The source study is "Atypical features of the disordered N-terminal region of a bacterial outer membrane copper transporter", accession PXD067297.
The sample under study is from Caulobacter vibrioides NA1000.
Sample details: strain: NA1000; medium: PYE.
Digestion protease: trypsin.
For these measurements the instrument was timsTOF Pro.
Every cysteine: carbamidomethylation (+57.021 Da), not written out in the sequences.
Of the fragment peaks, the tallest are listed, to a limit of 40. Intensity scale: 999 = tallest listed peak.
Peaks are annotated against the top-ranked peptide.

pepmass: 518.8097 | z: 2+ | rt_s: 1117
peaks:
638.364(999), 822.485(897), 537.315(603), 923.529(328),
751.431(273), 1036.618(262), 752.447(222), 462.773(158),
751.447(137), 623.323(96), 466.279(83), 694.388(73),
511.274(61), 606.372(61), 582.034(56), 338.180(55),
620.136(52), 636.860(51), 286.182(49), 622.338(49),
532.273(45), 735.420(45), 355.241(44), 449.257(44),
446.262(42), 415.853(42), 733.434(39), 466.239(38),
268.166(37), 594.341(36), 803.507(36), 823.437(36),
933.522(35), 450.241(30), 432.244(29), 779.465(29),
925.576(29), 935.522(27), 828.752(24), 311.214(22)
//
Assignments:
638.364	y5
822.485	y7
537.315	y4
923.529	y8
1036.618	prec
751.447	y6
466.279	y3
733.434	y6-H2O
268.166	b3-H2O
Sequences that fit:
1. LTAITAYRK, 99%
Modifications: none; Molecular formula: C47H81N13O13; Calculated mass: 1035.6077 Da; Precursor mass error: -2.7 ppm; Intensity explained: 64%; Protein match: TonB-dependent receptor (CCNA_01042, A0A0H3C705); Protein positions: 315-323; Species: Caulobacter vibrioides; Neutral mass: 1035.605 Da; Residues whose order the peaks leave open: Y7-K9